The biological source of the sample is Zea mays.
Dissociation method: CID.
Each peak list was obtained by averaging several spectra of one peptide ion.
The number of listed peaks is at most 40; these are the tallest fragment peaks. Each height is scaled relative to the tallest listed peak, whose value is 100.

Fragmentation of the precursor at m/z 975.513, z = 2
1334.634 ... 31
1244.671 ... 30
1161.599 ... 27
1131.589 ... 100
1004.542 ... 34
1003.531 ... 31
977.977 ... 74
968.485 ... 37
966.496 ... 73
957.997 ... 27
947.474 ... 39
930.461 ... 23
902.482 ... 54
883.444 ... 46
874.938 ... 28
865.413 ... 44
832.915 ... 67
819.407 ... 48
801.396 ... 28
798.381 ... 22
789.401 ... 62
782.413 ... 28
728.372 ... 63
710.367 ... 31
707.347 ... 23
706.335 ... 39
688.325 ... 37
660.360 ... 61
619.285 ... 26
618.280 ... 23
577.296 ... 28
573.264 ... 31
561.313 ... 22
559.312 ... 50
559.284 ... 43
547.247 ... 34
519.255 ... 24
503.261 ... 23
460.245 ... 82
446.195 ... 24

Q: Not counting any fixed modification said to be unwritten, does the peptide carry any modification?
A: No modification to report.

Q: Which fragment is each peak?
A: 460.245 is y4 | 559.284 is b6-H2O | 559.312 is y5 | 577.296 is b6 | 660.360 is y6 | 688.325 is b7-H2O | 706.335 is b7 | 707.347 is y13-NH3^2 | 789.401 is y7 | 801.396 is b8-H2O | 819.407 is b8 | 832.915 is y15^2 | 874.938 is y16-NH3^2 | 883.444 is y16^2 | 902.482 is y8 | 930.461 is b9-NH3 | 947.474 is b9 | 966.496 is prec-H2O^2 | 1003.531 is y9 | 1004.542 is y9 M+1 | 1131.589 is y10 | 1161.599 is b11 | 1244.671 is y11

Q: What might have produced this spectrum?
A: ALTSFGELQTLETVQANK (confidence 0.99)

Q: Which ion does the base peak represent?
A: The signal at m/z 1131.589 is annotated y10: the last 10 residues (QTLETVQANK), charge 1+.

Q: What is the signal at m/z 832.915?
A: It is y15^2 at m/z 832.915: the last 15 residues (SFGELQTLETVQANK), charge 2+.

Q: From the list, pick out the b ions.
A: b6, b7, b8, b9 and b11.